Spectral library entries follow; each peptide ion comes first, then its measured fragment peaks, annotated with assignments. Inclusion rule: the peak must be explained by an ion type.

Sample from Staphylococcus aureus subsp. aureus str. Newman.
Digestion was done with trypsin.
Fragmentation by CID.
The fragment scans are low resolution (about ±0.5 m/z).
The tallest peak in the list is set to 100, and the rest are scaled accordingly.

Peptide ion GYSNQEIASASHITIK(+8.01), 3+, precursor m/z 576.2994
193.1	5	a2
221.0	2	b2
497.1	25	y14-H2O+++
525.0	3	y10++
557.5	3	y15+++
589.3	2	y11++
653.5	4	y12++
710.6	12	y13++
744.9	4	y14-H2O++
754.1	100	y14++
864.5	11	y8
865.5	3	y8 13C
Match probability: 99%

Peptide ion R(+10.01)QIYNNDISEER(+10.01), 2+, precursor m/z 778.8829
314.1	21	y2
512.3	5	y4-H2O
625.4	7	y5-H2O
643.4	71	y5
644.4	15	y5 13C
770.1	100	parent-H2O++
799.5	5	b6
896.5	17	b7-H2O
914.5	81	b7
915.5	23	b7 13C
986.6	6	y8
1027.6	14	b8
1028.7	6	b8 13C
1114.8	6	b9
1149.6	9	y9
1225.8	5	b10-H2O
1226.7	6	b10-NH3
1243.6	39	b10
1244.8	12	b10 13C
1262.6	7	y10
1372.7	17	b11
1373.7	13	b11 13C
1390.8	12	y11
Match probability: 99%

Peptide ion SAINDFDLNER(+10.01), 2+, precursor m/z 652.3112
272.1	10	b3
314.2	7	y2
428.3	27	y3
484.3	6	b5-NH3
501.2	17	b5
541.4	27	y4
573.3	100	y9++
608.8	7	y10++
638.3	6	y5-H2O
643.2	31	parent-H2O++
656.3	6	y5
763.5	11	b7
803.5	56	y6
876.5	9	b8
918.5	48	y7
990.6	6	b9
1032.6	88	y8
1145.7	11	y9
Match probability: 99%

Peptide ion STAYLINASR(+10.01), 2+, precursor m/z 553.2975
242.1	14	b3-H2O
260.1	6	b3
272.2	15	y2
343.2	8	y3
405.3	6	b4-H2O
423.3	20	b4
440.3	6	y4-NH3
457.3	59	y4
459.3	16	y8++
518.3	21	b5-H2O
536.3	46	b5
544.3	99	parent-H2O++
570.4	100	y5
631.4	13	b6-H2O
649.4	27	b6
683.5	67	y6
763.5	6	b7
834.5	12	b8
846.6	43	y7
917.7	36	y8
921.6	5	b9
Match probability: 99%

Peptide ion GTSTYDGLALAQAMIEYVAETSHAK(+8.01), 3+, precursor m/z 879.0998
729.7	7	y13++
777.4	8	b8-H2O
793.4	10	y14++
826.5	10	y23+++
829.1	45	y15++
921.1	79	y17++
977.6	19	y18++
1006.3	53	y19++
1013.6	9	y9
1054.7	10	y20-H2O++
1063.7	100	y20++
1142.7	7	y10
1145.3	67	y21++
1195.9	15	y22++
1239.1	8	y23++
1255.7	10	y11
Match probability: 99%

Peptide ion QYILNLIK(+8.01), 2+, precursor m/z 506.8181
381.4	3	y3
388.2	7	b3-NH3
495.4	9	y4
497.9	100	parent-H2O++
608.5	10	y5
721.6	4	y6
728.5	4	b6-NH3
841.6	5	b7-NH3
Match probability: 99%